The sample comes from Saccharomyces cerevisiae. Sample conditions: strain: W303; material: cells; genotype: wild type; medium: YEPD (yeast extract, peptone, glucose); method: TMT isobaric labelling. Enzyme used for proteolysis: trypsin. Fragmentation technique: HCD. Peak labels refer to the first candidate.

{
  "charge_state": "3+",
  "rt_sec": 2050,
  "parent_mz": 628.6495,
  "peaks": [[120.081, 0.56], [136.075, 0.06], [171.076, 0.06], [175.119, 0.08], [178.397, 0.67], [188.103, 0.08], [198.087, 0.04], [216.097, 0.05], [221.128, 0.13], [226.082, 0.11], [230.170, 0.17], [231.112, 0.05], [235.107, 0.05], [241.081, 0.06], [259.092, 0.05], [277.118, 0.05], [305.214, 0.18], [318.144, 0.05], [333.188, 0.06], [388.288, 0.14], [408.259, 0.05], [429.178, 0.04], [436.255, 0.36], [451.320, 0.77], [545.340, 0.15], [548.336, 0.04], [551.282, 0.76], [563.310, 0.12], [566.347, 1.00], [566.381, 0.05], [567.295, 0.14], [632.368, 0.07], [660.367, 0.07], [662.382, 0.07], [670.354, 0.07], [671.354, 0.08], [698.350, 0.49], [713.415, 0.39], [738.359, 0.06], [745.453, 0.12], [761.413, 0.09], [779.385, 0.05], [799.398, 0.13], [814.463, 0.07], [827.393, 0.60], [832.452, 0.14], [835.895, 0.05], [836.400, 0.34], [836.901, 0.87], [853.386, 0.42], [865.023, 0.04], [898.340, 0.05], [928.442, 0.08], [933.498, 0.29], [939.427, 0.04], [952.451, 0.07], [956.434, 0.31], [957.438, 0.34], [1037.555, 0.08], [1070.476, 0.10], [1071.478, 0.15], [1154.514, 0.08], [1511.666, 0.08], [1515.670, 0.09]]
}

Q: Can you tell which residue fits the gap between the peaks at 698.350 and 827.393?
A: The gap amounts to 129.043; the matching residue is glutamate (E) at residue mass 129.043.

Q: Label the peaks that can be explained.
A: 451.320 -> y1 +K(tmtpro), 566.347 -> y2 +D, 713.415 -> y3 +F, 814.463 -> y4 +T, 436.255 -> b1 +(tmtpro)-M, 551.282 -> b2 +D, 698.350 -> b3 +F, 827.393 -> b4 +E, 956.434 -> b5 +E, 1070.476 -> b6 +N, 548.336 -> y2-H2O, 408.259 -> a1, 670.354 -> a3, 799.398 -> a4, 928.442 -> a5, 188.103 -> NT-CO internal, 198.087 -> NT-H2O internal, 216.097 -> NT internal, 241.081 -> EE-H2O internal, 259.092 -> EE internal, 277.118 -> FE internal, 120.081 -> Imm-F, 305.214 -> whole tag, 957.438 -> b5 isotope

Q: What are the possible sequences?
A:
1) (tmtpro)-MDFEENTFDK(tmtpro) (99%)